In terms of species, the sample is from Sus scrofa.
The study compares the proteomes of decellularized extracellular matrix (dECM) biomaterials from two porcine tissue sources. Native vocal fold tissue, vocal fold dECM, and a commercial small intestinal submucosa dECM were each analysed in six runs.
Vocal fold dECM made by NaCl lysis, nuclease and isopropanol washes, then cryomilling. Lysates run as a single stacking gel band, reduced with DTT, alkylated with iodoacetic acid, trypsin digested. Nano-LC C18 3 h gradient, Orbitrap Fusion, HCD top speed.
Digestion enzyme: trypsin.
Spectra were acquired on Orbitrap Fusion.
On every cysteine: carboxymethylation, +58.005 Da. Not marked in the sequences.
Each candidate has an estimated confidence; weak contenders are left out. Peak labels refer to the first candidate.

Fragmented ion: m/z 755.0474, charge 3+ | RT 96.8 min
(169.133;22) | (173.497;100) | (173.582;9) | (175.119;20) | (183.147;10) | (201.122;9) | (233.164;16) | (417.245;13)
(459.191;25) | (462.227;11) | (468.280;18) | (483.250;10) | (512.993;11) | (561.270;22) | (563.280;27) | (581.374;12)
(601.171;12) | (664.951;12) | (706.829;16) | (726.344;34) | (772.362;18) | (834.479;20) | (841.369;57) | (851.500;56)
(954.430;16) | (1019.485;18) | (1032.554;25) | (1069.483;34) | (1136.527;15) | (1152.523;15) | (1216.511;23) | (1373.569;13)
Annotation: 175.119 -> y1 +R | 462.227 -> y4 +ATD | 563.280 -> y5 +T | 726.344 -> y6 +Y | 841.369 -> y7 +D | 1069.483 -> y9 +DL | 1216.511 -> y10 +M[+15.9949] | 706.829 -> y12²⁺ +PV | 851.500 -> b8 | 1152.523 -> y10-CH4SO | 834.479 -> b8-NH3 | 183.147 -> a2 | 459.191 -> int(PVM[+15.9949]D)
What it could be:
* IPALLNTQPVM[+15.9949]DLDYTATDR, 0.90
Mods: oxidation on M11 | Formula: C98H159N25O34S | Mass error: +0.1 ppm | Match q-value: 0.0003